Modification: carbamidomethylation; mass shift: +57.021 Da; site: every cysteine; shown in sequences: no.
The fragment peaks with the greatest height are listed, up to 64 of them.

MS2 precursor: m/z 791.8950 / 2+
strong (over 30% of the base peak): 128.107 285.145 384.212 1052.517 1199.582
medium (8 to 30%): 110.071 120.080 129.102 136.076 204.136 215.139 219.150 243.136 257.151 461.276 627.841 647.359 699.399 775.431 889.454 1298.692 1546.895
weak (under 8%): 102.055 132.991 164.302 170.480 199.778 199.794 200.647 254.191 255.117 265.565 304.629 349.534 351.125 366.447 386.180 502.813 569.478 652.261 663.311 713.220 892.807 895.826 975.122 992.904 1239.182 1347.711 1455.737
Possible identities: {"[Acetyl]-LEVFYNGAWGTVGK": "99%"}
Mods: acetylation on the N-terminus | Calculated mass: 1581.7827 Da | Precursor error: -4.6 ppm | Bonds covered: 7 of 13 | From protein: Scavenger receptor cysteine-rich type 1 protein M130 (CD163, Q86VB7) | Observed mass: 1581.775 Da
Assignments: y2 at 204.136, y5 at 461.276, y6 at 647.359, y9 at 889.454, y10 at 1052.517, y11 at 1199.582, b2 at 285.145, b3 at 384.212, y1-H2O at 129.102, a1 at 128.107, a2 at 257.151, E immonium at 102.055, F immonium at 120.080, Y immonium at 136.076

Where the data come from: The sample is from Homo sapiens. Protein digestion was performed with trypsin. Precursors were fragmented using HCD.